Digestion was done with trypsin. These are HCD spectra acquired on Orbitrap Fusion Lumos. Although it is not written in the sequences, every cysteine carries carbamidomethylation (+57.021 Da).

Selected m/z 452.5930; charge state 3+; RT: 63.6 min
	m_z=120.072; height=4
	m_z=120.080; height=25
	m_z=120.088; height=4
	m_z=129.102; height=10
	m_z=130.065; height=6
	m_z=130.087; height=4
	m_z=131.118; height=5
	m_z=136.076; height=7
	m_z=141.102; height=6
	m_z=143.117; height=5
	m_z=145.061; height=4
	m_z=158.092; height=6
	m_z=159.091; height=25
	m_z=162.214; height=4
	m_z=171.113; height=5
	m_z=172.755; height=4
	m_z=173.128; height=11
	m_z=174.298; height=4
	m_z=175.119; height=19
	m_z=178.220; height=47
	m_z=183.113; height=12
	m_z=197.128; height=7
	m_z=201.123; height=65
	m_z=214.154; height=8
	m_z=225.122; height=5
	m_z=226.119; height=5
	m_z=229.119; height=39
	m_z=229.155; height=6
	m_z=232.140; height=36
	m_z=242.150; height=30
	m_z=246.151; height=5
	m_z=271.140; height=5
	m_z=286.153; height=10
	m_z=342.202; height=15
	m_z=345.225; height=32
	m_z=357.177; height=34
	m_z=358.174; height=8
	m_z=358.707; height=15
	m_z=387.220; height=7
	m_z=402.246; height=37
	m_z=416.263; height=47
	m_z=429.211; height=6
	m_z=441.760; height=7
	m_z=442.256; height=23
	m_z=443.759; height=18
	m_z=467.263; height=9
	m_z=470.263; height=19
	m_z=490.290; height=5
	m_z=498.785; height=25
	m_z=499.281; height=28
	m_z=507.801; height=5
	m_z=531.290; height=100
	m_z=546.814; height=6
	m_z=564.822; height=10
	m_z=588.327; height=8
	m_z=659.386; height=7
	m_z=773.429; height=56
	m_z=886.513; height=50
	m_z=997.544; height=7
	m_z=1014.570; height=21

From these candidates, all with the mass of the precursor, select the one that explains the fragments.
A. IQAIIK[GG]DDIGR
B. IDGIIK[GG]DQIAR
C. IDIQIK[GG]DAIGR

Answer: C
Matched ions (b and y): 4 for A, 3 for B and 13 for C.

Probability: 0.99
What each peak is:
* 143.117 = internal IG-CO
* 158.092 = y1-NH3
* 171.113 = internal IG
* 175.119 = y1
* 201.123 = a2
* 214.154 = internal IQ-CO
* 229.119 = b2
* 232.140 = y2
* 242.150 = internal IQ
* 342.202 = b3
* 345.225 = y3
* 357.177 = internal DIQ
* 358.174 = internal K[GG]D
* 387.220 = y6²⁺
* 416.263 = y4
* 429.211 = internal K[GG]DA
* 443.759 = y7²⁺
* 470.263 = b4
* 498.785 = y8-H2O²⁺
* 499.281 = y8-NH3²⁺
* 531.290 = y5
* 773.429 = y6
* 886.513 = y7
* 997.544 = y8-NH3
* 1014.570 = y8